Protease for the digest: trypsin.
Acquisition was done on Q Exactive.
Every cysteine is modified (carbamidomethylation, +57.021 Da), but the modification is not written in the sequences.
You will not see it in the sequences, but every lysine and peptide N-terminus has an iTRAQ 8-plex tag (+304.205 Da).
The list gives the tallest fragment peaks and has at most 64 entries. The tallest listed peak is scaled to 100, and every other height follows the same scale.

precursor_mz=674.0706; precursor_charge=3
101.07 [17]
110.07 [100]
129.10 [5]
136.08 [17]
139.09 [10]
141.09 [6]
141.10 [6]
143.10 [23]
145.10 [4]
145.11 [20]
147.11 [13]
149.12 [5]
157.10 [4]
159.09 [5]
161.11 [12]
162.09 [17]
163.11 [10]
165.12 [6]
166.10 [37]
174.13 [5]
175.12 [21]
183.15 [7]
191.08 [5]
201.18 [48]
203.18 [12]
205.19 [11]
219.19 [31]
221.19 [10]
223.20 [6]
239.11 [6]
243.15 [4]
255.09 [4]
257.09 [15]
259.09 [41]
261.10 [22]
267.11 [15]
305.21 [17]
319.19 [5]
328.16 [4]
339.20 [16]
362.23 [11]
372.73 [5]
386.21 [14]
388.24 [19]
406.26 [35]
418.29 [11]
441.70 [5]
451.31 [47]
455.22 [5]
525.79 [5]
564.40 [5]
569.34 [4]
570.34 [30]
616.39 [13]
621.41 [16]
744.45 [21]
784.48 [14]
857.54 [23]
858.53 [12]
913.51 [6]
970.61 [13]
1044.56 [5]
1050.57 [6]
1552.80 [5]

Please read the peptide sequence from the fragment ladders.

Precursor m/z = 674.0706, charge = 3+, neutral mass = 2019.190 Da.

y ladder as read from the C-terminus, with water plus a proton (19.018) as the base:
y1 451.31: +432.29 = K(+304.21)
y2 564.40: +113.09 = L/I
y3 621.41: +57.01 = G
y4 784.48: +163.07 = Y
y5 913.51: +129.03 = E
y6 1050.57: +137.06 = H
Subtract the last y ion from the whole peptide (MH+): 969.63 = a gap, not read here

The b ions, taken from the N-terminus, build up from a proton (1.007):
b1 406.26: +405.25 = T with the terminal +304.21
b3 616.39: +210.13 = maybe L/I + P; order not shown
b4 744.45: +128.06 = Q
b5 857.54: +113.09 = L/I
b6 970.61: +113.07 = L/I

From these steps alone: T<gap 210.13>QLLHEYGLK. Read L as L or I.

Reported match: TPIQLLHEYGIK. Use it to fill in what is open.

The gap of 210.13 is PI, calculated 210.137.
Peptide mass: 2019.198 Da (calculated).

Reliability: 99%
Peak assignments: 451.31 (y1) | 564.40 (y2) | 621.41 (y3) | 784.48 (y4) | 913.51 (y5) | 1050.57 (y6) | 525.79 (y6(2+)) | 406.26 (b1) | 616.39 (b3) | 744.45 (b4) | 857.54 (b5) | 970.61 (b6) | 339.20 (PIQ internal) | 101.07 (imm(Q)) | 110.07 (imm(H)) | 136.08 (imm(Y)) | 305.21 (intact tag)